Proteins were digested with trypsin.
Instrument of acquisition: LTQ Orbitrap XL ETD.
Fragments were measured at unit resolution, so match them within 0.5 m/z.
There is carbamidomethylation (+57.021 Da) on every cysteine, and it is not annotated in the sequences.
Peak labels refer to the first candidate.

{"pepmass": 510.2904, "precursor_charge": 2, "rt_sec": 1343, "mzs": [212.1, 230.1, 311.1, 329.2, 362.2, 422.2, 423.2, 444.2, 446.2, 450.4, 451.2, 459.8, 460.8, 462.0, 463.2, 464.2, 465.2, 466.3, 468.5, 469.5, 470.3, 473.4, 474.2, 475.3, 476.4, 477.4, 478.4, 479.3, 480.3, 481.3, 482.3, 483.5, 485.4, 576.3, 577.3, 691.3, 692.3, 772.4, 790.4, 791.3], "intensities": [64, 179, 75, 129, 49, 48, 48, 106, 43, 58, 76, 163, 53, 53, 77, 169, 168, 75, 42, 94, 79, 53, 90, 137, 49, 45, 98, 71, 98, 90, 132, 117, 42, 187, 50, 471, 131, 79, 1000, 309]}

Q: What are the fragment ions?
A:
m/z 362.2: y(3)
m/z 475.3: y(4)
m/z 576.3: y(5)
m/z 691.3: y(6)
m/z 790.4: y(7)
m/z 459.8: y(8) 2+
m/z 230.1: b(2)
m/z 329.2: b(3)
m/z 444.2: b(4)
m/z 212.1: b(2)-H2O
m/z 311.1: b(3)-H2O
m/z 476.4: y(4) 13C
m/z 577.3: y(5) 13C
m/z 692.3: y(6) 13C
m/z 791.3: y(7) 13C

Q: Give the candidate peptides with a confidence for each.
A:
1. TKVDTINTK - 99%

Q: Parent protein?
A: Putative 60S ribosomal protein L30 (C3747_62g760c, A0A2V2V6P5), residues 7 to 15; number of other genes with the same peptide: 2.